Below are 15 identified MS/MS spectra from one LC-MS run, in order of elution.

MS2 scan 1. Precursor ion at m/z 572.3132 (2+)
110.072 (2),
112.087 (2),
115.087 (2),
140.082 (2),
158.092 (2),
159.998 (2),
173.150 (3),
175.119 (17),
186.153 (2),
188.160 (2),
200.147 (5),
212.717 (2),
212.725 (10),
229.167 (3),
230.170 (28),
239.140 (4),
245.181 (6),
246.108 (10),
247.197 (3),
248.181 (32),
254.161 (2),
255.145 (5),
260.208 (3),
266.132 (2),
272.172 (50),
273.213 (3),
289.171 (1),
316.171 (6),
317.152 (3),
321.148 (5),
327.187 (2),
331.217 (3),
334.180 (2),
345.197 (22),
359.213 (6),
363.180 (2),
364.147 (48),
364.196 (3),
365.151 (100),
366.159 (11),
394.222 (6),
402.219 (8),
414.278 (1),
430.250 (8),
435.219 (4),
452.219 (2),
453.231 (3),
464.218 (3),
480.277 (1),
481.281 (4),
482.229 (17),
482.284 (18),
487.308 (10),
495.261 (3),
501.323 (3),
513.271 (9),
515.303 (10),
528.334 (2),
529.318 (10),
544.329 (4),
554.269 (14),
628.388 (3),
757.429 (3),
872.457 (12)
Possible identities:
1. (+229.16)-EAVVEDPR - near certain
Assigned peaks:
  112.087 imm(R-NH3)
  158.092 y1-NH3
  175.119 y1
  230.170 whole tag
  254.161 y2-H2O
  255.145 y2-NH3
  272.172 y2
  331.217 a1
  359.213 b1
  430.250 b2
  501.323 a3
  529.318 b3
  628.388 b4
  757.429 b5
  872.457 b6

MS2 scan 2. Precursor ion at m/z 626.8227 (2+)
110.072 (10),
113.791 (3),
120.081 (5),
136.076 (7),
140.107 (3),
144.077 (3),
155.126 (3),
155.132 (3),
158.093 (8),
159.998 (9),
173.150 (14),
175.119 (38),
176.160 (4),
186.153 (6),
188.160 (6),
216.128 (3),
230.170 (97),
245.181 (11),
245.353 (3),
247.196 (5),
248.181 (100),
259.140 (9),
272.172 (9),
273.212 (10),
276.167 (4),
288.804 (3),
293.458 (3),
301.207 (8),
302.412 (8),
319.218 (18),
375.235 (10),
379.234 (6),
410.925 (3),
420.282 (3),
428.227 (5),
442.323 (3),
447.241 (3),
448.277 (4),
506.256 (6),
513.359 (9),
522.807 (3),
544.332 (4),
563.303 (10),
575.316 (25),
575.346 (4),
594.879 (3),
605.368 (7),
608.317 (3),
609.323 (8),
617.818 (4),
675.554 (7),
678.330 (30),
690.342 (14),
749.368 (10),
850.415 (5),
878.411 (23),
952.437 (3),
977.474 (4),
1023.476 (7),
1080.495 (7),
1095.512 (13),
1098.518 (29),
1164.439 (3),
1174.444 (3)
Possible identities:
1. (+229.16)-AFDDAEVTR - near certain
Assigned peaks:
  120.081 imm(F)
  158.093 y1-NH3
  175.119 y1
  230.170 whole tag
  259.140 y2-NH3
  273.212 a1
  276.167 y2
  301.207 b1
  375.235 y3
  420.282 a2
  448.277 b2
  563.303 b3
  575.316 y5
  617.818 p-H2O^2
  678.330 b4
  690.342 y6
  749.368 b5
  850.415 a6
  878.411 b6
  952.437 y8
  977.474 b7

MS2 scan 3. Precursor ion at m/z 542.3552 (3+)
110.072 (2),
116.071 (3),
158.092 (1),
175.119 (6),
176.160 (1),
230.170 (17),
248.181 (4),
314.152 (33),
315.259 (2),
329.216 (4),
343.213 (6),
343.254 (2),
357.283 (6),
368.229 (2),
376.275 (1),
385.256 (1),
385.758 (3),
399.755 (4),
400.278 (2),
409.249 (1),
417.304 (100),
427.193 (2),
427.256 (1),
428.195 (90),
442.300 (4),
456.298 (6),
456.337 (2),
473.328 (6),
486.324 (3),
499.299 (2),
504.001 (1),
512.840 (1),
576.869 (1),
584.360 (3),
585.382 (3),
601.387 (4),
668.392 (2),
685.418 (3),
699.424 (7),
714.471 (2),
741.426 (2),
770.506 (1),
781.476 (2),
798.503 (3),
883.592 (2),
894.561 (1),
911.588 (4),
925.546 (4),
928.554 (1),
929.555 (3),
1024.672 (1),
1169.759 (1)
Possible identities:
1. (+229.16)-RVAELLIQK(+229.16)P - very likely
Assigned peaks:
  116.071 y1
  230.170 whole tag
  343.213 b4^2
  399.755 b5^2
  456.298 b6^2
  473.328 y2
  512.840 b7^2
  576.869 b8^2
  584.360 y3-NH3
  601.387 y3
  668.392 b4-NH3
  685.418 b4
  714.471 y4
  770.506 a5
  781.476 b5-NH3
  798.503 b5
  883.592 a6
  894.561 b6-NH3
  911.588 b6
  1024.672 b7
Another precursor seems to contribute: (+229.16)-LLENPLR, charge 2, m/z 542.34; its peaks: y1 175.119, y3 385.256, b2 456.337, y4 499.299, b3 585.382, b4 699.424, y6 741.426

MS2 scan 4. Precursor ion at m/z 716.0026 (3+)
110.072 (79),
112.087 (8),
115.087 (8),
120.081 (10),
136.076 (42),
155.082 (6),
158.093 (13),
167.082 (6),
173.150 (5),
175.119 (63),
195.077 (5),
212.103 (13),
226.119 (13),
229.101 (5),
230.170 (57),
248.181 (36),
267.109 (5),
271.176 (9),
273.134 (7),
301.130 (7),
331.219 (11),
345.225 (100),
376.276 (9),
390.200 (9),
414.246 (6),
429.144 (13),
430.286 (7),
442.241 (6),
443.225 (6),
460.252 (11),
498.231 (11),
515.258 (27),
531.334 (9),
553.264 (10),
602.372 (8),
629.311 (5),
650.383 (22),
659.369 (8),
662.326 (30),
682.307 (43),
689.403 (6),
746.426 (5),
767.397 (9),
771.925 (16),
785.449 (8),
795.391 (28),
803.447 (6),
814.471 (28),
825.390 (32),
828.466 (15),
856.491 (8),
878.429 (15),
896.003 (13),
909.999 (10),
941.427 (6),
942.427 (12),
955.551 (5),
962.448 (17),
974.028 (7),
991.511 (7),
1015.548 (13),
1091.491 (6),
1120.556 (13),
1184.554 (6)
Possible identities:
1. (+229.16)-C(+57.02)YEIM(+15.99)LEHYFPQDR - near certain
Assigned peaks:
  110.072 imm(H)
  112.087 imm(R-NH3)
  120.081 imm(F)
  136.076 imm(Y)
  158.093 y1-NH3
  175.119 y1
  226.119 internal PQ
  230.170 whole tag
  267.109 internal EH
  273.134 internal HY-CO
  301.130 internal HY
  390.200 b1
  498.231 y4-NH3
  515.258 y4
  553.264 b2
  662.326 y5
  682.307 b3
  767.397 a4
  795.391 b4
  825.390 y6
  878.429 b5-CH4SO
  942.427 b5
  962.448 y7
  991.511 b6-CH4SO
  1091.491 y8
  1120.556 b7-CH4SO
  1184.554 b7

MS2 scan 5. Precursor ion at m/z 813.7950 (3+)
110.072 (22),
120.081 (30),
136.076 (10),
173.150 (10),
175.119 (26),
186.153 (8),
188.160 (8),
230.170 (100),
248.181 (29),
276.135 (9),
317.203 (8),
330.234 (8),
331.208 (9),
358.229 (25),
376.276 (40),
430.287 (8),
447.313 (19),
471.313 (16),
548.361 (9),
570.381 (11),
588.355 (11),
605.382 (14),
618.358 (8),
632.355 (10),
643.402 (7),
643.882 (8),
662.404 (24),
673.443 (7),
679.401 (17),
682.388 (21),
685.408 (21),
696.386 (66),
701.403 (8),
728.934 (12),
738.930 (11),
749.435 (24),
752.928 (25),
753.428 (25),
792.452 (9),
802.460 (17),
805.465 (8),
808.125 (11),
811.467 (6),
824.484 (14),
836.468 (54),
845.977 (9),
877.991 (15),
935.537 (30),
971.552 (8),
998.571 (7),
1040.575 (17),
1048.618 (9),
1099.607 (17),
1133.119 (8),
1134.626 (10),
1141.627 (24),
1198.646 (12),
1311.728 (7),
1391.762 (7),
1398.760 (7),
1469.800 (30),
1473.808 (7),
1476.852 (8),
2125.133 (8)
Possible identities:
1. (+229.16)-QLVDRFQFQIVSSGGTAK(+229.16) - near certain
Assigned peaks:
  120.081 imm(F)
  230.170 whole tag
  276.135 internal FQ
  330.234 a1
  358.229 b1
  376.276 y1
  430.287 y2-NH3
  447.313 y2
  471.313 b2
  548.361 y3
  570.381 b3
  588.355 y4-NH3
  605.382 y4
  632.355 b8^2
  662.404 y5
  685.408 b4
  696.386 b9^2
  749.435 y6
  752.928 b10^2
  753.428 b10^2 iso1
  802.460 b11^2
  808.125 p-NH3^3
  824.484 b5-NH3
  836.468 y7
  845.977 b12^2
  877.991 y14^2
  935.537 y8
  971.552 b6-NH3
  1048.618 y9
  1099.607 b7-NH3
  1391.762 b9

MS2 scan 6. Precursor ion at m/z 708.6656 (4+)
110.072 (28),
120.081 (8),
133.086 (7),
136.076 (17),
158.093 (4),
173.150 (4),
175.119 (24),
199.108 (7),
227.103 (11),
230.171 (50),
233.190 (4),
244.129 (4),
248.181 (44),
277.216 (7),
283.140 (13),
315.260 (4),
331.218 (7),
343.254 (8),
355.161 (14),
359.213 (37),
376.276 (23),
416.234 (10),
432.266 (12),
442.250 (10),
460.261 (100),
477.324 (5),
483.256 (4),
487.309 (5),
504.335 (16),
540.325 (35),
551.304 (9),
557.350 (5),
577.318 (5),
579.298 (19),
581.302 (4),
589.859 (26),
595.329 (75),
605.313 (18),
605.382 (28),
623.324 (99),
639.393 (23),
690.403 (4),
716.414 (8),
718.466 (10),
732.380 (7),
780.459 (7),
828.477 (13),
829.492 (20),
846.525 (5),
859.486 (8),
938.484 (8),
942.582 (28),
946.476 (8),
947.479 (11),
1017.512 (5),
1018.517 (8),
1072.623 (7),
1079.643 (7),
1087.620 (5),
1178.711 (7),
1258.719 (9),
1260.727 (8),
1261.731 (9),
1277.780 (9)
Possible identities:
1. (+229.16)-QASISILHVVPGQISPEQLTQK(+229.16) - near certain
Assigned peaks:
  110.072 imm(H)
  230.171 whole tag
  283.140 internal PGQ
  355.161 internal PEQ
  376.276 y1
  483.256 internal PGQIS
  487.309 y2-NH3
  504.335 y2
  540.325 b8^2
  589.859 b9^2
  605.382 y3
  639.393 b10^2
  716.414 b5
  718.466 y4
  780.459 b13^2
  829.492 b6
  846.525 y5
  942.582 b7
  1072.623 y7
  1079.643 b8
  1178.711 b9
  1277.780 b10

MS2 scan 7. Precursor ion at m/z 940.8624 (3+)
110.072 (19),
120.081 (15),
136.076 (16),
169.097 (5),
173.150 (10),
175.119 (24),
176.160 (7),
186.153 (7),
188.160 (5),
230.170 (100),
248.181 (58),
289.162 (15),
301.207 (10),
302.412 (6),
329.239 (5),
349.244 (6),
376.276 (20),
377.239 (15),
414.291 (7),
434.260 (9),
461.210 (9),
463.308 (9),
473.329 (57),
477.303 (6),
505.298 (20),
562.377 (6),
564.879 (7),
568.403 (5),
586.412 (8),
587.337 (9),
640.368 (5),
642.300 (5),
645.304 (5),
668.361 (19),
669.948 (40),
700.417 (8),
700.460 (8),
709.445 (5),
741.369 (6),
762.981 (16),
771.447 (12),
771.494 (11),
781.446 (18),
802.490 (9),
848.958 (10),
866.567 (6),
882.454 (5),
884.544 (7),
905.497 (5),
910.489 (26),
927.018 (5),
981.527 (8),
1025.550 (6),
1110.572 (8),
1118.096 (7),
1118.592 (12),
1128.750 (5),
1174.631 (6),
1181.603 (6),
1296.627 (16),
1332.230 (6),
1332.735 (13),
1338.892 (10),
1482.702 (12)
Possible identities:
1. (+229.16)-FGAYLEAEADGEPIK(+229.16)ANLPK(+229.16) - near certain
Assigned peaks:
  120.081 imm(F)
  136.076 imm(Y)
  230.170 whole tag
  349.244 a1
  376.276 y1
  377.239 b1
  434.260 b2
  473.329 y2
  477.303 a3
  505.298 b3
  564.879 y6^2
  568.403 y3-H2O
  586.412 y3
  640.368 a4
  668.361 b4
  669.948 y8^2
  700.460 y4
  762.981 y10^2
  771.494 y5
  781.446 b5
  866.567 internal PIK(+229.16)ANL
  910.489 b6
  981.527 b7
  1025.550 b15^2
  1110.572 b8
  1118.096 b17^2
  1118.592 b17^2 iso1
  1128.750 y6
  1174.631 b18^2
  1181.603 b9
  1296.627 b10
  1338.892 y8
  1482.702 b12

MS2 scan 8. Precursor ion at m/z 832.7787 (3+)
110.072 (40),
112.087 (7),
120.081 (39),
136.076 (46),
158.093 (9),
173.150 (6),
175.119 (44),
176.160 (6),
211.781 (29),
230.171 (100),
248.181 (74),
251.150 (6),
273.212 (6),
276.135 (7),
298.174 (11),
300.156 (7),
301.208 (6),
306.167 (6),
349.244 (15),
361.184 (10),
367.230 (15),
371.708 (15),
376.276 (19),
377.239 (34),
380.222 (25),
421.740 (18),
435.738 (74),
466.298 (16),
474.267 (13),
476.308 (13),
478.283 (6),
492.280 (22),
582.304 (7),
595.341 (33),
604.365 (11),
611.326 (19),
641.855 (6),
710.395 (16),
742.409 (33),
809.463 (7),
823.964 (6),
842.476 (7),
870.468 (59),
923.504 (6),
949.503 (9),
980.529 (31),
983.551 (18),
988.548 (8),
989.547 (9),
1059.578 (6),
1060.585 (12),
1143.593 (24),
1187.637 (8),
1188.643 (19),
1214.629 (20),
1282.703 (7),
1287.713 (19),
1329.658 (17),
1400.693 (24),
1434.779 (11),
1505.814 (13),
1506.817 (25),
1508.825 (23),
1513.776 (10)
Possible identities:
1. (+229.16)-HVEFQILADAYGNVVHLGER - near certain
Assigned peaks:
  110.072 imm(H)
  112.087 imm(R-NH3)
  120.081 imm(F)
  136.076 imm(Y)
  158.093 y1-NH3
  175.119 y1
  230.171 whole tag
  251.150 internal HL
  276.135 internal FQ
  298.174 b3^2
  300.156 internal LAD
  306.167 y5^2
  361.184 y3
  367.230 b1
  371.708 b4^2
  435.738 b5^2
  466.298 b2
  474.267 y4
  492.280 b6^2
  595.341 b3
  611.326 y5
  641.855 b9^2
  710.395 y6
  742.409 b4
  809.463 y7
  842.476 a5
  870.468 b5
  923.504 y8
  980.529 y9
  983.551 b6
  1059.578 b17-H2O^2
  1143.593 y10
  1214.629 y11
  1282.703 b9
  1329.658 y12
  1400.693 y13
  1513.776 y14

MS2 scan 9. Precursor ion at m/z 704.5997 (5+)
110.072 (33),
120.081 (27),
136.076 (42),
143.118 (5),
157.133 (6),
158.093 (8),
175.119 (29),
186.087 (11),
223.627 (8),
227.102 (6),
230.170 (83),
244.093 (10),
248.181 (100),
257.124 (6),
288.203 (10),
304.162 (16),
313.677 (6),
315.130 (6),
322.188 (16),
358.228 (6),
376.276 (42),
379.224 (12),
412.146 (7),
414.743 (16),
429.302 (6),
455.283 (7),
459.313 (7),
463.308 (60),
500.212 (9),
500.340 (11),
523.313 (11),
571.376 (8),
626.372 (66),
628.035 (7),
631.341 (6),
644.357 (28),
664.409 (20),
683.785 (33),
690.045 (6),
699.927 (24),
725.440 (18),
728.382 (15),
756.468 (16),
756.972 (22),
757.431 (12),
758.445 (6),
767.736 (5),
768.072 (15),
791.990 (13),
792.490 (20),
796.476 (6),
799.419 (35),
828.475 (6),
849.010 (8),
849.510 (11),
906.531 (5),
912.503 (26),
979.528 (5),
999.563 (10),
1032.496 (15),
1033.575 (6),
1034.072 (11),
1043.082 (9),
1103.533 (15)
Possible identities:
1. (+229.16)-QAASGLAAAK(+229.16)ALANNADSLVNGAANAVYSK(+229.16) - very likely
Assigned peaks:
  136.076 imm(Y)
  230.170 whole tag
  257.124 internal AAN
  358.228 b1
  376.276 y1
  463.308 y2
  500.340 internal AAK(+229.16)
  571.376 internal AAAK(+229.16)
  626.372 y3
  644.357 b5
  664.409 b10^2
  699.927 b11^2
  725.440 y4
  756.468 b12^2
  756.972 b12^2 iso1
  791.990 b13^2
  792.490 b13^2 iso1
  796.476 y5
  828.475 b7
  849.010 b14^2
  849.510 b14^2 iso1
  1033.575 b18-H2O^2
  1034.072 b18-NH3^2

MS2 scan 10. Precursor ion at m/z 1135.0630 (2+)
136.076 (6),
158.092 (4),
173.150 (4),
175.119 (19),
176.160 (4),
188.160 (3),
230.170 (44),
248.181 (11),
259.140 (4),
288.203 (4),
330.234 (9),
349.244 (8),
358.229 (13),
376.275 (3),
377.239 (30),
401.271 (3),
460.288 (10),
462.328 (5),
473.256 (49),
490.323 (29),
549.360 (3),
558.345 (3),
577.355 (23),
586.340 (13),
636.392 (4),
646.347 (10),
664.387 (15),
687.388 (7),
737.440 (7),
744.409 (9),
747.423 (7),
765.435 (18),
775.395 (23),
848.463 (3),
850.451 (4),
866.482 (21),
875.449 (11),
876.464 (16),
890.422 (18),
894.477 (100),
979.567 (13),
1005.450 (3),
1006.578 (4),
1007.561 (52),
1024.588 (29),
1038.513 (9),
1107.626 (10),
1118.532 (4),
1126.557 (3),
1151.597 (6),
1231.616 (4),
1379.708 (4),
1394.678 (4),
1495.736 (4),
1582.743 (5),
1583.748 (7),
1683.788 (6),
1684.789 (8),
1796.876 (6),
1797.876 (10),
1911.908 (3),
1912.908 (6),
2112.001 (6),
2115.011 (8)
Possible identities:
1. (+229.16)-QDITGMYLLDDEGELATR - near certain
Assigned peaks:
  136.076 imm(Y)
  158.092 y1-NH3
  175.119 y1
  230.170 whole tag
  259.140 y2-NH3
  330.234 a1
  358.229 b1
  460.288 y4
  473.256 b2
  558.345 a3
  586.340 b3
  646.347 y6
  687.388 b4
  744.409 b5
  775.395 y7
  875.449 b6
  890.422 y8
  1005.450 y9
  1038.513 b7
  1118.532 y10
  1126.557 p-NH3^2
  1151.597 b8
  1231.616 y11
  1379.708 b10
  1394.678 y12
  1582.743 y14
  1583.748 y14 iso1
  1683.788 y15
  1684.789 y15 iso1
  1796.876 y16
  1797.876 y16 iso1
  1911.908 y17
  1912.908 y17 iso1

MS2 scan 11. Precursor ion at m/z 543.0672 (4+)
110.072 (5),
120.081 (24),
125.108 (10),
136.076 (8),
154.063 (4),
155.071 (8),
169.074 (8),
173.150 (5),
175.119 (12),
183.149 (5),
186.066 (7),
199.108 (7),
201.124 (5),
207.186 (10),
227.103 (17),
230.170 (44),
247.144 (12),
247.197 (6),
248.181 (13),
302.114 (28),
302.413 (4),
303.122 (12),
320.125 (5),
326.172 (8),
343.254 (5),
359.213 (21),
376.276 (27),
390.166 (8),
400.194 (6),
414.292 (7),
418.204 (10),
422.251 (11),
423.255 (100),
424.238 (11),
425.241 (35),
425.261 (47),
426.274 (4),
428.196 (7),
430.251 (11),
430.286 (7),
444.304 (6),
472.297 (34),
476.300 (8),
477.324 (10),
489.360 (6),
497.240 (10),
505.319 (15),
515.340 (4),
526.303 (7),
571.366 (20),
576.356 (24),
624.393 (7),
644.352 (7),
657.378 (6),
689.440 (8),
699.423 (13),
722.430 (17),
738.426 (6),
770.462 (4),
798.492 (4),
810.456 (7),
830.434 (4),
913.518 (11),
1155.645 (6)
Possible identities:
1. (+229.16)-ELVQVDLEPEVLAEK(+229.16) - near certain
Assigned peaks:
  230.170 whole tag
  326.172 internal PEV
  359.213 b1
  376.276 y1
  425.241 y13^4
  444.304 a2
  472.297 b2
  505.319 y2
  571.366 b3
  576.356 y3
  689.440 y4
  699.423 b4
  798.492 b5
  913.518 b6
  1155.645 b8

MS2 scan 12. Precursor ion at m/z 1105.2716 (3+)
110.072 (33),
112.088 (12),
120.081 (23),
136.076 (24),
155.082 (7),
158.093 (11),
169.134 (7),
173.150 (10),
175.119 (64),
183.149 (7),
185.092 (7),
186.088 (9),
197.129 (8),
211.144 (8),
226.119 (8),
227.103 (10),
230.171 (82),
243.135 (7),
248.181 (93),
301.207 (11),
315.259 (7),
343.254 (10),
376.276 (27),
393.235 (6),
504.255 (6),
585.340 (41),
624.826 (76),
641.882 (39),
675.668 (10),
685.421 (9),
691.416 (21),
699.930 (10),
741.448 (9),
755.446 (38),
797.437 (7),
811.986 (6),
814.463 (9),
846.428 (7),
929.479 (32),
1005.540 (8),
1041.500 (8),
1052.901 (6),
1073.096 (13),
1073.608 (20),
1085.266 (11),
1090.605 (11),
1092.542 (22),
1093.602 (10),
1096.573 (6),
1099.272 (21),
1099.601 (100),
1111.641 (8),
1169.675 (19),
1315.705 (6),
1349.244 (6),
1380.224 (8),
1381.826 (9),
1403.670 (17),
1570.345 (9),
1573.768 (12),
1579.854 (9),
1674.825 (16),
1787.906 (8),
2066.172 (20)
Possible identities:
1. (+229.16)-ARVEELLELVQLTGLGDRYPSQLSGGQR - near certain
Assigned peaks:
  112.088 imm(R-NH3)
  136.076 imm(Y)
  158.093 y1-NH3
  175.119 y1
  185.092 internal PS
  186.088 internal GQ
  230.171 whole tag
  243.135 internal EL
  301.207 b1
  504.255 y5
  585.340 b8^2
  624.826 y11^2
  641.882 b9^2
  685.421 b4
  691.416 b10^2
  755.446 b11^2
  797.437 b5-NH3
  811.986 b12^2
  814.463 b5
  846.428 y16^2
  929.479 y9
  1092.542 y10
  1099.272 p-H2O^3
  1099.601 p-NH3^3
  1111.641 b18^2
  1169.675 b8
  1349.244 b22^2
  1381.826 b10
  1403.670 y13-NH3
  1570.345 b27^2
  1573.768 y15-NH3
  1674.825 y16-NH3
  1787.906 y17-NH3
  2066.172 b17

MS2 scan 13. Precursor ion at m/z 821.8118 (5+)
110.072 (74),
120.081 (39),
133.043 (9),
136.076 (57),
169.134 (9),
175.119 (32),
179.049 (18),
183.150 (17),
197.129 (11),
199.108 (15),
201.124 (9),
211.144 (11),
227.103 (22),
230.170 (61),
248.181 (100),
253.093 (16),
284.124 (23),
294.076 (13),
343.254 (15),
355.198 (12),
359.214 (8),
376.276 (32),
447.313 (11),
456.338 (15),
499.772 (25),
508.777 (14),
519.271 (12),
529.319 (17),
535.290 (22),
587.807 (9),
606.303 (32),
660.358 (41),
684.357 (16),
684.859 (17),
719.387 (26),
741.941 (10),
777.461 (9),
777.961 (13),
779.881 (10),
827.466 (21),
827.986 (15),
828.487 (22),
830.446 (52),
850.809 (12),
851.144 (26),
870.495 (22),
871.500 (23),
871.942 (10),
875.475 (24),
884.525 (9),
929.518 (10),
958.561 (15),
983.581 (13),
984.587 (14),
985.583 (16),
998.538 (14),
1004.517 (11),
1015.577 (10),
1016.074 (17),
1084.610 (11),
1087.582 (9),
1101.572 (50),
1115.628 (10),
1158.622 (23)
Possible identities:
1. (+229.16)-LISDGDVSAAISC(+57.02)GFAGTNTHALM(+15.99)GIGAAPEGVISAAAMR - very likely
Assigned peaks:
  110.072 imm(H)
  120.081 imm(F)
  133.043 imm(C(cam))
  175.119 y1
  230.170 whole tag
  284.124 internal PEG
  343.254 b1
  456.338 b2
  519.271 y5
  606.303 y6
  719.387 y7
  830.446 b6
  875.475 y9
  929.518 b7
  998.538 b8-H2O
  1004.517 y10
  1087.582 b9
  1101.572 y11
  1158.622 b10

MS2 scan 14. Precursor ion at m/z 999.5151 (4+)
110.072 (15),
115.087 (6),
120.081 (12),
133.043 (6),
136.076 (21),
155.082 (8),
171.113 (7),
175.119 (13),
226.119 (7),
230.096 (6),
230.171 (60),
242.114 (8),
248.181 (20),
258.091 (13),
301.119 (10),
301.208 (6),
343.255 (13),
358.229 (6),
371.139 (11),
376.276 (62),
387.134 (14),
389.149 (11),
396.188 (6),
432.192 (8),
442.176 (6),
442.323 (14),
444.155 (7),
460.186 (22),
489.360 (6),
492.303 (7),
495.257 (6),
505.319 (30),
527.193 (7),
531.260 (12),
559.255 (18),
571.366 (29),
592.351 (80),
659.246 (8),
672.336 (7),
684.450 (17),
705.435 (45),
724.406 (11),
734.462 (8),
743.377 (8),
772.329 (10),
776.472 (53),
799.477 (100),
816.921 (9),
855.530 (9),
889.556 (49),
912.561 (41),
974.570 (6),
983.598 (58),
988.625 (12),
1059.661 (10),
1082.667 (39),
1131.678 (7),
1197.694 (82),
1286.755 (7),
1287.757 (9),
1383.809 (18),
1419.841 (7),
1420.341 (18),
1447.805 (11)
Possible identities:
1. (+229.16)-LVEIDIAVDPC(+57.02)EGTNLC(+57.02)AYGQPGSM(+15.99)AVLAISEK(+229.16) - near certain
Assigned peaks:
  133.043 imm(C(cam))
  136.076 imm(Y)
  155.082 internal PG
  171.113 internal AV
  226.119 internal QP
  230.096 internal PC(+57.02)-CO
  230.171 whole tag
  242.114 internal PGS
  258.091 internal PC(+57.02)
  343.255 b1
  376.276 y1
  387.134 internal PC(+57.02)E
  389.149 internal PGSM(+15.99)
  442.323 b2
  444.155 internal PC(+57.02)EG
  460.186 internal PGSM(+15.99)A
  505.319 y2
  559.255 internal PGSM(+15.99)AV
  571.366 b3
  592.351 y3
  659.246 internal PC(+57.02)EGTN
  684.450 b4
  705.435 y4
  724.406 y12^2
  776.472 y5
  799.477 b5
  889.556 y6
  912.561 b6
  983.598 b7
  988.625 y7
  1059.661 y8
  1082.667 b8
  1197.694 b9
  1286.755 y11-CH4SO
  1287.757 y11-CH4SO iso1
  1383.809 y12-CH4SO
  1447.805 y12

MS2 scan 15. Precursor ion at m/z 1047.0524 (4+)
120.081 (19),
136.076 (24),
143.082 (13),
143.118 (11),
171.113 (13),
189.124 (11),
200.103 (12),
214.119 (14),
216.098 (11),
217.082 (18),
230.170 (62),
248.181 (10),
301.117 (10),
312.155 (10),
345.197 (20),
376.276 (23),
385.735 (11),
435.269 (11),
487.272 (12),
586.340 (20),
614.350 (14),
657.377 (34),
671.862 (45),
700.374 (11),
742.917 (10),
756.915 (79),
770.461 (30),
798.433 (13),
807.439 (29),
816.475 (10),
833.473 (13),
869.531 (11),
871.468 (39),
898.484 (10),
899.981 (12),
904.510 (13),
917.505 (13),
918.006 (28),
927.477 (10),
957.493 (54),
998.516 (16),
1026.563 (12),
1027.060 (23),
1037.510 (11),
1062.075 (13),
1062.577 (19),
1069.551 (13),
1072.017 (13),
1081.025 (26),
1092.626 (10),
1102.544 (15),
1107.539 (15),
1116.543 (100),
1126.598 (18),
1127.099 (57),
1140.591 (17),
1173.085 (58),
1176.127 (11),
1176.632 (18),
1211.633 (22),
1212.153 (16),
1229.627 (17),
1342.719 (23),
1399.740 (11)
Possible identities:
1. (+229.16)-DAAVAIVSDRNGITQGDC(+57.02)SAIISELGSYFDK(+229.16)AAAAVA - very likely
Assigned peaks:
  120.081 imm(F)
  136.076 imm(Y)
  171.113 y2-H2O
  189.124 y2
  214.119 internal AAA
  230.170 whole tag
  301.117 internal QGD
  345.197 b1
  487.272 b3
  586.340 b4
  614.350 b10^2
  657.377 b5
  671.862 y11^2
  700.374 y12^2
  756.915 y13^2
  770.461 b6
  798.433 b14-NH3^2
  869.531 b7
  1072.017 b19-NH3^2
  1092.626 y9
  1107.539 b20-NH3^2
  1342.719 y11
  1399.740 y12

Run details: The sample material stems from Synechococcus elongatus PCC 7942 = FACHB-805. The study installs and optimizes an orthogonal degron system for inducible, controlled protein degradation in the cyanobacterium Synechococcus elongatus PCC 7942. Proteome-wide effects were assessed by TMT-labelled quantitative proteomics comparing uninduced cultures with cultures induced for 2 h and 4 h, three replicates each, all multiplexed in one run. Sample conditions: strain: PCC 7942; method: TMT labelling, nanoLC-MS/MS Q Exactive HF-X, HCD DDA; mixed conditions: uninduced, 2 h induced, 4 h induced degron system (3 replicates each). Proteins were cut into peptides with trypsin.